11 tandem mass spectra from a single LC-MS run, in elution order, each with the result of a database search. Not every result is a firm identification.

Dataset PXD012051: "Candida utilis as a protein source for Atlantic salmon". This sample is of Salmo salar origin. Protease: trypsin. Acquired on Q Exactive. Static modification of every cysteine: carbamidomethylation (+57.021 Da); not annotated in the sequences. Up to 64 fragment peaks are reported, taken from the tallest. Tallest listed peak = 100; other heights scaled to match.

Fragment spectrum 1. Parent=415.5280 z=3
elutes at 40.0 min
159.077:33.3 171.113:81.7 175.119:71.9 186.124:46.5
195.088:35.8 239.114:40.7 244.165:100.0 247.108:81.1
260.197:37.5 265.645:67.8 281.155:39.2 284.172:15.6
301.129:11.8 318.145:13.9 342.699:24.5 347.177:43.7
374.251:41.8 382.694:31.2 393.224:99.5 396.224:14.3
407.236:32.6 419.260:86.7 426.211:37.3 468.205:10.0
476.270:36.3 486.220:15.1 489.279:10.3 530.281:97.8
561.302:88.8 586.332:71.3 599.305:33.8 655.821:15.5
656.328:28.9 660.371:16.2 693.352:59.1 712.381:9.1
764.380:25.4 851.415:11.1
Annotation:
* 175.119 = y1
* 265.645 = y4++
* 347.177 = y5++
* 382.694 = y6++
* 393.224 = y3
* 426.211 = y7++
* 530.281 = y4
* 693.352 = y5
* 764.380 = y6
* 851.415 = y7
Sequence: EYTSAYHFAR
Probability correct: 99%
Bonds covered: 6 of 9; Neutral mass: 1243.562 Da; Peptide ends: one end was not made by the enzyme

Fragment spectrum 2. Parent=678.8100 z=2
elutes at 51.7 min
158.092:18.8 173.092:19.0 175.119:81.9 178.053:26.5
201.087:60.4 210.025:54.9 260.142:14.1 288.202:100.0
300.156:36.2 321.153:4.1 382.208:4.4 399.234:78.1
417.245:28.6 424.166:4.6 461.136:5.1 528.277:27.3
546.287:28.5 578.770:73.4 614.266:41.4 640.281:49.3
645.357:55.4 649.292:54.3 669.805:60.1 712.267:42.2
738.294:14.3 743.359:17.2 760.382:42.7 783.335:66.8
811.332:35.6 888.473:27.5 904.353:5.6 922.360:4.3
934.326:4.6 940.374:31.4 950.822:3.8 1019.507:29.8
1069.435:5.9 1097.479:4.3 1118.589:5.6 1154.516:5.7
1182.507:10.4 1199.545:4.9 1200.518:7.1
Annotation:
* 158.092 = y1-NH3
* 175.119 = y1
* 260.142 = int(MK)
* 288.202 = y2
* 399.234 = y3-H2O
* 417.245 = y3
* 528.277 = y4-H2O
* 546.287 = y4
* 645.357 = y5
* 669.805 = prec-H2O++
* 712.267 = b6
* 743.359 = y6-NH3
* 760.382 = y6
* 783.335 = a7
* 811.332 = b7
* 888.473 = y7
* 922.360 = b8-H2O
* 940.374 = b8
* 1019.507 = y8
* 1118.589 = y9
* 1182.507 = b10
Sequence: AEVMKDVEELR, carrying a calcium ion in place of two protons (+37.947 Da) at an undetermined site
Probability correct: 90%
Neutral mass: 1355.605 Da

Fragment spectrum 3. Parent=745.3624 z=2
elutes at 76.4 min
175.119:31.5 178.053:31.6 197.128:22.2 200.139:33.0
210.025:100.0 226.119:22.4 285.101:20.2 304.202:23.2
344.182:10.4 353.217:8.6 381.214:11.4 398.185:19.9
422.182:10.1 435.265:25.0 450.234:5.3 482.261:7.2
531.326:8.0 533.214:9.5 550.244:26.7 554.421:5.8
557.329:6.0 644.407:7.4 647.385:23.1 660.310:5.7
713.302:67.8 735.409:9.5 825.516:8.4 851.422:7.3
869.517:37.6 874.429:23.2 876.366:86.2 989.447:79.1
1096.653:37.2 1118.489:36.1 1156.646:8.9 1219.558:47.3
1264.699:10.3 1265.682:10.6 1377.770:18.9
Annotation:
* 175.119 = y1
* 344.182 = int(ITE)
* 353.217 = b4-H2O
* 422.182 = y3
* 482.261 = b5-H2O
* 533.214 = y4-NH3
* 550.244 = y4
* 713.302 = y5
* 876.366 = y6
* 989.447 = y7
* 1118.489 = y8
* 1219.558 = y9
Sequence: GVITELYYQCSR as its M+1 isotope
Probability correct: 99%
Bonds covered: 8 of 11; Source protein: Complement factor H (LOC106590829, A0ABM3CBB1); Residues: 187-198; Neutral mass: 1488.710 Da (M+1 peak)

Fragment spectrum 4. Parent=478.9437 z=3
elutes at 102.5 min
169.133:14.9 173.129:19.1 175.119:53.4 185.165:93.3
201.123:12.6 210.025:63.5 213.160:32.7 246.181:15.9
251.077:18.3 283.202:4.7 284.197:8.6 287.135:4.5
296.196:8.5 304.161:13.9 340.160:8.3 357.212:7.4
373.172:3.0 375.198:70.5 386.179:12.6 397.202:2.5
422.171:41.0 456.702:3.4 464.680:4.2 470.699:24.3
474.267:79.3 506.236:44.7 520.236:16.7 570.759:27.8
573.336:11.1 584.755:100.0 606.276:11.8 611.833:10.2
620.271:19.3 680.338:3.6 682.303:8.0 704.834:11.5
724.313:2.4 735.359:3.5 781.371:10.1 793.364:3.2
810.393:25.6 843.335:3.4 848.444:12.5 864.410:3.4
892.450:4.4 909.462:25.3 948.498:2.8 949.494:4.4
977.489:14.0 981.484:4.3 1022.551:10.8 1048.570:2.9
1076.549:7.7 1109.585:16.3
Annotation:
* 185.165 = a2
* 213.160 = b2
* 246.181 = y2
* 284.197 = int(IVA)
* 397.202 = y3
* 611.833 = y11++
* 793.364 = y7-NH3
* 810.393 = y7
* 892.450 = y8-NH3
* 909.462 = y8
* 1022.551 = y9
* 1109.585 = y10
Sequence: LVLSIVALNDEVK + a sodium ion in place of a proton (+21.982 Da) (site open)
Probability correct: 90%
Source protein: Leucine-rich repeat-containing protein DDB_G0290503 isoform X1 (LOC106569441, A0ABM3CUI0); Residues: 486-498; Neutral mass: 1433.809 Da

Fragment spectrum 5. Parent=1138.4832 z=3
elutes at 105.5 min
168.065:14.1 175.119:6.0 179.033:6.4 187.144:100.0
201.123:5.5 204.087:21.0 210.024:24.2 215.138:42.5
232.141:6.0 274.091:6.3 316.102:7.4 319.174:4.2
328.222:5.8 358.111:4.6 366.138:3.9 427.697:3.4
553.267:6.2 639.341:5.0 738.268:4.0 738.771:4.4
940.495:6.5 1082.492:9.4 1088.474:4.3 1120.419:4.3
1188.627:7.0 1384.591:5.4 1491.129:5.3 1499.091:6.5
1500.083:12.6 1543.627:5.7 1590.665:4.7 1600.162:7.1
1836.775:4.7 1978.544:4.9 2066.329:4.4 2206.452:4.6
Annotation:
* 175.119 = y1
* 187.144 = a2
* 201.123 = int(LS)
* 215.138 = b2
* 232.141 = y2
* 319.174 = y3
* 328.222 = b3
* 553.267 = y5
* 1088.474 = b19++
* 1500.083 = y26++
* 1543.627 = y27++
* 1600.162 = y28++
Sequence: TILSPDTDHCVSVLCQGYESSLAECSFSGR plus a calcium ion in place of two protons (+37.947 Da), site not determined
Probability correct: 40%
Neutral mass: 3412.428 Da

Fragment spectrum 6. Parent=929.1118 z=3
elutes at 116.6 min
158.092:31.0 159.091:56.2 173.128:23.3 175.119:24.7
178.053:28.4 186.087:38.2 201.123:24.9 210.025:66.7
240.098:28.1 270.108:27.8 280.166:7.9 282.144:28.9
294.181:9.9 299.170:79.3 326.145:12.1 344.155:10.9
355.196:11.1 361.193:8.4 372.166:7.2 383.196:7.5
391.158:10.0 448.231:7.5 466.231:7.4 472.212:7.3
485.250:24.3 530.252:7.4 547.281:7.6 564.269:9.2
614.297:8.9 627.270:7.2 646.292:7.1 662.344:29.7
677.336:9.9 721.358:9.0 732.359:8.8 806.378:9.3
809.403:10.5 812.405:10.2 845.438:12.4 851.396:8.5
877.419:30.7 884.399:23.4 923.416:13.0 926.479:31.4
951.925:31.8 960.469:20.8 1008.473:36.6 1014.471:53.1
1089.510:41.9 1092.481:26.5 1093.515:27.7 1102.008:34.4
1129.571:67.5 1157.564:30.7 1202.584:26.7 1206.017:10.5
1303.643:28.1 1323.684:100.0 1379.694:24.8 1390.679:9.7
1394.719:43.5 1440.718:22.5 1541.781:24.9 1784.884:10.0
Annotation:
* 158.092 = y1-NH3
* 175.119 = y1
* 270.108 = int(PDG)
* 326.145 = b3-H2O
* 344.155 = b3
* 391.158 = int(FNE)
* 472.212 = b4
* 662.344 = y12++
* 677.336 = y6
* 806.378 = y7
* 877.419 = y8
* 1014.471 = y9
* 1157.564 = y21++
* 1323.684 = y12
* 1394.719 = y13
* 1541.781 = y14
* 1784.884 = y16
Sequence: NTQQPDGIFNEFAPVIHAEMTGNVR
Probability correct: 90%
Bonds covered: 11 of 24; Neutral mass: 2784.314 Da; Peptide ends: one end was not made by the enzyme

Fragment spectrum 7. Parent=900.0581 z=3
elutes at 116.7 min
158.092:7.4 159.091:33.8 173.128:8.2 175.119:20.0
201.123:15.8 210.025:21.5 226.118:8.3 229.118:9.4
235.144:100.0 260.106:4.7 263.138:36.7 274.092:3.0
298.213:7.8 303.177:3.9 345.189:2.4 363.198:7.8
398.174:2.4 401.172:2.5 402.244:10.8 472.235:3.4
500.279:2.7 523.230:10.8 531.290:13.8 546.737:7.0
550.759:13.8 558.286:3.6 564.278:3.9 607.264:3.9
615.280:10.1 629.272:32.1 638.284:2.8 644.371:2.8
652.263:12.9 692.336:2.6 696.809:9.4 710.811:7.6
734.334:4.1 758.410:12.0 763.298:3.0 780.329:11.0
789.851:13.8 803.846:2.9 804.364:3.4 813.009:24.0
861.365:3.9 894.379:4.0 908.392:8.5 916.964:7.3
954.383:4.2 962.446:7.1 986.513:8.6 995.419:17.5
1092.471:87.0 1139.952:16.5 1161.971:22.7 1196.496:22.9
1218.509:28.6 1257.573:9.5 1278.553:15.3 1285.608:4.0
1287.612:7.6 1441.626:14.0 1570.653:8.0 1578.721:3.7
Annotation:
* 158.092 = y1-NH3
* 159.091 = imm W
* 175.119 = y1
* 235.144 = a2
* 263.138 = b2
* 345.189 = y3-H2O
* 363.198 = y3
* 523.230 = y4
* 546.737 = y9++
* 652.263 = y5
* 763.298 = y6-NH3
* 780.329 = y6
* 861.365 = y13++
* 894.379 = prec-NH3+++
* 908.392 = y7
* 954.383 = y14++
* 995.419 = y8
* 1092.471 = y9
* 1161.971 = y18++
* 1218.509 = y19++
* 1257.573 = b10
* 1278.553 = y10
* 1441.626 = y11
Sequence: YVLGEQTWIEYWPSQQECTSR, carrying a potassium ion in place of a proton (+37.956 Da) at an undetermined site
Probability correct: 90%
Neutral mass: 2697.152 Da

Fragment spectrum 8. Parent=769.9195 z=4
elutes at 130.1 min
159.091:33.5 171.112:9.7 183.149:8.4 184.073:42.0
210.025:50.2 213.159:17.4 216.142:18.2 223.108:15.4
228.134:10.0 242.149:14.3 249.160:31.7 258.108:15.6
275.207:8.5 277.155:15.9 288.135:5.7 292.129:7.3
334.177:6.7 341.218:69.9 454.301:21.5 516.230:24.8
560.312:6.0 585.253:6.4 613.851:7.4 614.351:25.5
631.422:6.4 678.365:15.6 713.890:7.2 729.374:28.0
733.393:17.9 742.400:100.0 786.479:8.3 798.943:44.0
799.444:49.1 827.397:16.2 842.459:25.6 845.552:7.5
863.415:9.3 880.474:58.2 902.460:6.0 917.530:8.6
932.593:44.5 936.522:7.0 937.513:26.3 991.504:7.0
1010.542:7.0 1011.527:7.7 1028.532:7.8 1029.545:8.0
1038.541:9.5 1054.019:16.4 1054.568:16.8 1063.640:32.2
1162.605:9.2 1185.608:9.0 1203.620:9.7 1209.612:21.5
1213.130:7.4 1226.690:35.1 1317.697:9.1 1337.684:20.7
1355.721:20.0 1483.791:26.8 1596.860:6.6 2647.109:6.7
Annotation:
* 171.112 = int(LG)
* 213.159 = b2
* 228.134 = int(VQ)
* 242.149 = int(QL)
* 249.160 = int(LY-CO)
* 258.108 = int(GAE)
* 275.207 = y2
* 277.155 = int(LY)
* 334.177 = int(YLG)
* 341.218 = b3
* 454.301 = b4
* 516.230 = int(PTTTD)
* 613.851 = y10++
* 614.351 = y10++ 13C
* 631.422 = y5
* 678.365 = y11++
* 713.890 = y12++
* 733.393 = y13-H2O++
* 742.400 = y13++
* 798.943 = y14++
* 799.444 = y14++ 13C
* 845.552 = y7
* 880.474 = y15++
* 932.593 = y8
* 1010.542 = y17++
* 1038.541 = b10-H2O
* 1063.640 = y9
* 1185.608 = b11-H2O
* 1203.620 = b11
* 1226.690 = y10
* 1355.721 = y11
* 1483.791 = y13
* 1596.860 = y14
Sequence: LVQLPTTTDSFLYLGAEYMSTIRSLKK as its M+1 isotope
Probability correct: 99%
Bonds covered: 16 of 26; Neutral mass: 3075.649 Da (M+1 peak)

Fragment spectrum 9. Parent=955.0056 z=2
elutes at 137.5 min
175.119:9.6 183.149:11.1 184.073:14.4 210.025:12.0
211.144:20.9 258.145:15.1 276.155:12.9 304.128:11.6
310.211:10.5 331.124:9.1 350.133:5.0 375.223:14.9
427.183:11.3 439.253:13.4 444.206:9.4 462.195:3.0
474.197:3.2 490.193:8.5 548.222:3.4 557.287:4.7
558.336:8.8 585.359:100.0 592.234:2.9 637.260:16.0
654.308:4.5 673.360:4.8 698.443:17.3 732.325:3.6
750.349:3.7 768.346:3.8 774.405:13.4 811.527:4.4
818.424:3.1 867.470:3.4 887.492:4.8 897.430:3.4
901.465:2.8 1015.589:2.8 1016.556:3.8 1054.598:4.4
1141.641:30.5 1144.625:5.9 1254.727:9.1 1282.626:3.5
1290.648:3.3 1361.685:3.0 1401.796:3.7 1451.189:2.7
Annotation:
* 183.149 = int(LP-CO)
* 211.144 = int(LP)
* 258.145 = y2-H2O
* 276.155 = y2
* 310.211 = int(PLV)
* 331.124 = int(SNE)
* 350.133 = b3
* 375.223 = y3
* 439.253 = int(PLVE)
* 444.206 = int(ISNE)
* 490.193 = b5-H2O
* 585.359 = y5
* 637.260 = b6-H2O
* 698.443 = y6
* 750.349 = b7-H2O
* 811.527 = y7
* 1141.641 = y10
* 1254.727 = y11
* 1401.796 = y12
Sequence: DAYGTFISNELLPLVEK
Probability correct: 99%
Bonds covered: 9 of 16; Source protein: Inter-alpha-trypsin inhibitor heavy chain H3 (LOC106565822, A0A1S3LD30); Residues: 208-224; Neutral mass: 1907.997 Da; Peptide ends: one end was not made by the enzyme

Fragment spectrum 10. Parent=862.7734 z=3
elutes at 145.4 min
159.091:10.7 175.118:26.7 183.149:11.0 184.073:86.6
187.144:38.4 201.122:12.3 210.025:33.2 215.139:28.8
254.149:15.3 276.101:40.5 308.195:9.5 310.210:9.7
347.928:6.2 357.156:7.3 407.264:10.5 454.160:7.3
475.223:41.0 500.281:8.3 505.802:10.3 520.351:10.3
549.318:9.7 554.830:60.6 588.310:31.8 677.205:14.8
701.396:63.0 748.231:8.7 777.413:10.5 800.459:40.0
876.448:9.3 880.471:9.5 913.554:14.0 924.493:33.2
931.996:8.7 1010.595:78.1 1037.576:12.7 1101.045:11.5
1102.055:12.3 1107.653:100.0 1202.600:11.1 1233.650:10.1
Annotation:
* 175.118 = y1
* 187.144 = a2
* 215.139 = b2
* 308.195 = int(PPL)
* 310.210 = int(PLV)
* 407.264 = int(PPLV)
* 475.223 = y4
* 500.281 = b5-H2O
* 505.802 = y9++
* 520.351 = int(PPLVL)
* 588.310 = y5
* 701.396 = y6
* 800.459 = y7
* 913.554 = y8
* 1010.595 = y9
* 1107.653 = y10
Sequence: TIVFGFGGTYECFPPLVLIGNER
Probability correct: 90%
Bonds covered: 9 of 22; Source protein: Beta-2-glycoprotein 1 (APOH, C0H7U1); Residues: 165-187; Neutral mass: 2585.298 Da; Peptide ends: one end was not made by the enzyme

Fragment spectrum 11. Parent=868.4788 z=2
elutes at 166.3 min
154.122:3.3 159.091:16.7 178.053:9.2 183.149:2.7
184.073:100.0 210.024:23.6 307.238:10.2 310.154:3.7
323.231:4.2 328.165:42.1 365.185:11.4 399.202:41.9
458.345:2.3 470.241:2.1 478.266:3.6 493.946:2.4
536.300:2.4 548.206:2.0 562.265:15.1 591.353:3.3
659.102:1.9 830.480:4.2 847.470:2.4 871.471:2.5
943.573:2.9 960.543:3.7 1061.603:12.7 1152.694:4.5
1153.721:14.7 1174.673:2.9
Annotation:
* 159.091 = imm W
* 310.154 = b2-H2O
* 328.165 = b2
* 365.185 = y3
* 399.202 = b3
* 478.266 = y4
* 562.265 = b4
* 591.353 = y5
* 847.470 = y7
* 871.471 = b7-H2O
* 1061.603 = y9
Sequence: [Formyl]-LWAYLTIQQLLSMK
Probability correct: 90%
Bonds covered: 8 of 13; Source protein: Inter-alpha-trypsin inhibitor heavy chain H3 (LOC106565822, A0A1S3LD30); Residues: 567-580; Neutral mass: 1734.943 Da